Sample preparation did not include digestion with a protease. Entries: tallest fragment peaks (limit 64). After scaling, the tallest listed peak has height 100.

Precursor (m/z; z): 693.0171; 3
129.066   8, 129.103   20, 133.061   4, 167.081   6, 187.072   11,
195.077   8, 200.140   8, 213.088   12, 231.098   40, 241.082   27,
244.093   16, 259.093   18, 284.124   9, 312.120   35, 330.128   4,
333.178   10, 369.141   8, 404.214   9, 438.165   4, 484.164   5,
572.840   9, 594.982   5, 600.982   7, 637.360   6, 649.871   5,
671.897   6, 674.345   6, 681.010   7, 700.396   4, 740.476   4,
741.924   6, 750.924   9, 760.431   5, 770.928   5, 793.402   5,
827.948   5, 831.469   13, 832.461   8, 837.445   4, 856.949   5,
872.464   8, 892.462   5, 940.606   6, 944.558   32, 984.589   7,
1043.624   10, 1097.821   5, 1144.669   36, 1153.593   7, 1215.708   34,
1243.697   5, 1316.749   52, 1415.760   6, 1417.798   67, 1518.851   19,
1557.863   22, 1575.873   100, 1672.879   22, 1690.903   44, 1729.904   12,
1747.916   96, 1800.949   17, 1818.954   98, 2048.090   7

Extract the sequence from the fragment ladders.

Precursor neutral mass is 2076.029 Da (m/z 693.0171, charge state 3+).

In the y series, reading runs from the C-terminus and begins at water plus a proton (19.018):
y(n) 333.178: +314.160 = a gap (could be K + W, in either order)
y(n) 404.214: +71.036 = A
y(n) 760.431: +356.217 = an unread stretch
y(n) 831.469: +71.038 = A
y(n) 944.558: +113.089 = L/I
y(n) 1043.624: +99.066 = V
y(n) 1144.669: +101.045 = T
y(n) 1215.708: +71.039 = A
y(n) 1316.749: +101.041 = T
y(n) 1417.798: +101.049 = T
y(n) 1518.851: +101.053 = T
y(n) 1575.873: +57.022 = G
y(n) 1690.903: +115.030 = D
y(n) 1747.916: +57.013 = G
y(n) 1818.954: +71.038 = A
From the last y ion to the whole peptide (MH+): 258.08 = maybe E + E

From a start of one proton (1.007), the b ions read from the N-terminal end:
b2 259.093: +258.086 = maybe E + E
b3 330.128: +71.035 = A

That gives [258.086 Da]AGDGTTTATVLA[356.217 Da]A[314.160 Da]; these steps do not settle the rest. Mass does not tell L from I, so L stands for either.

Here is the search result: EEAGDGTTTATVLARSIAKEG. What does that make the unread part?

Gap 258.086 -> EE (258.085)
Gap 356.217 -> RSI (356.217)
Gap 314.160 -> KEG (314.159)
The peptide's calculated mass is 2076.033 Da.

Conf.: high
Matched peaks: y16 (1575.873) | y19 (1818.954) | y18 (1747.916) | y14 (1417.798) | y13 (1316.749) | y17 (1690.903) | a2 (231.098) | y11 (1144.669) | b3-18 (312.120) | y12 (1215.708) | y9 (944.558) | b2-18 (241.082) | y17-18 (1672.879) | y16-18 (1557.863) | y15 (1518.851) | b2 (259.093) | y19-18 (1800.949) | int AGD (244.093) | y8 (831.469) | y18-18 (1729.904) | y2-18 (187.072) | y3 (333.178) | y10 (1043.624) | y15-18^2+ (750.924) | y11^2+ (572.840) | y4 (404.214) | int AK (200.140) | b4-18 (369.141) | int AG (129.066) | b5-18 (484.164) | y13-18^2+ (649.871) | y7 (760.431) | y17-17^2+ (837.445) | b3 (330.128) | y14-18^2+ (700.396)